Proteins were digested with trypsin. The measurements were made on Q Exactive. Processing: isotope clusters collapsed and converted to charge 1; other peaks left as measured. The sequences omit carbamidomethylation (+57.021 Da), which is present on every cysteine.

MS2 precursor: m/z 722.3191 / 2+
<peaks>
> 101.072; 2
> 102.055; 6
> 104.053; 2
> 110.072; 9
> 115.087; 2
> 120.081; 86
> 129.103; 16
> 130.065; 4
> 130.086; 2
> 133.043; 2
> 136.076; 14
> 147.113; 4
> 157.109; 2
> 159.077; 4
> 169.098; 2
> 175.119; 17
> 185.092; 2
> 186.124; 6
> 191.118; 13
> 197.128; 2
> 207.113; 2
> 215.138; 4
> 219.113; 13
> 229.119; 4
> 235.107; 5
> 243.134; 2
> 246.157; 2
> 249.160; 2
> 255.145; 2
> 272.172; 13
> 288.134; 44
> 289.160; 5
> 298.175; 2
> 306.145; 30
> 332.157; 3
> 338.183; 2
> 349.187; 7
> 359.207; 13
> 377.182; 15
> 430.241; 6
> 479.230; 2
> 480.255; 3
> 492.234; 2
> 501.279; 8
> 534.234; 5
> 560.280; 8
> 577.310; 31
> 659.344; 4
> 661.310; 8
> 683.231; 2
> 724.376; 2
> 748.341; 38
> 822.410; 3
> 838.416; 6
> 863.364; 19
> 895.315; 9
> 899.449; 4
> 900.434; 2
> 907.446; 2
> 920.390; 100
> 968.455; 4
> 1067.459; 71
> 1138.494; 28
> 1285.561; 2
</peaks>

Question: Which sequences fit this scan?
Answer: ASFAFGDSCAASPR
Conf.: 99%

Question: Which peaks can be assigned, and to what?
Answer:
- y9, 920.390
- imm(F), 120.081
- y10, 1067.459
- b3-H2O, 288.134
- y7, 748.341
- b3, 306.145
- y11, 1138.494
- y8, 863.364
- y1, 175.119
- b4, 377.182
- internal-FA, 219.113
- y3, 359.207
- internal-FA-CO, 191.118
- y2, 272.172
- y6, 661.310
- y5, 501.279
- a4, 349.187
- y4, 430.241
- internal-SF, 235.107
- y10^2+, 534.234
- b2, 159.077
- imm(C(cam)), 133.043
- internal-SP, 185.092
- y2-NH3, 255.145
- internal-SF-CO, 207.113
- y1-H2O, 157.109
- y12, 1285.561

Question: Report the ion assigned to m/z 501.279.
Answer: m/z 501.279 is identified as y5, representing the last 5 residues (AASPR), charge 1+.